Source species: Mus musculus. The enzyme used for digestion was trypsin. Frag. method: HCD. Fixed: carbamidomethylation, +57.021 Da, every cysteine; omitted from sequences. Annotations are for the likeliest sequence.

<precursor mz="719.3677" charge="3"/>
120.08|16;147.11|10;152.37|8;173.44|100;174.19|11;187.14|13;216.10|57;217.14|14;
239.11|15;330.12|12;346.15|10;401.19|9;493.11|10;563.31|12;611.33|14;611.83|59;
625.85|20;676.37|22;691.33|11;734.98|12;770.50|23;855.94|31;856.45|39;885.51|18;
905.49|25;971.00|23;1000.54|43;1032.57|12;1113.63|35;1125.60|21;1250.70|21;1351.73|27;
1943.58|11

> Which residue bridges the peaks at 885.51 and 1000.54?
The gap equals 115.03 and corresponds to aspartate (D), which has a residue mass of 115.03.

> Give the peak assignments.
770.50 (y6); 885.51 (y7); 1000.54 (y8); 1113.63 (y9); 1250.70 (y10); 625.85 (y10²⁺); 1351.73 (y11); 676.37 (y11²⁺); 855.94 (y14²⁺); 905.49 (y15²⁺); 971.00 (y16²⁺); 216.10 (b2); 330.12 (b3-NH3); 239.11 (int. TH); 346.15 (int. MVD); 856.45 (y14²⁺ isotope)

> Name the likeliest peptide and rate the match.
TNMVDMITHLDDLQLIQR, 99%

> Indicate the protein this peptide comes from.
B box and SPRY domain-containing protein (Bspry, Q80YW5), residues 210 to 227.

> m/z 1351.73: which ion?
m/z 1351.73 is y11: the last 11 residues (THLDDLQLIQR), charge 1+.

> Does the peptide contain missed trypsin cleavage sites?
Zero.

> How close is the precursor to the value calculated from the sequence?
The calculated value is m/z 719.3661, and the resulting error is +2.2 ppm.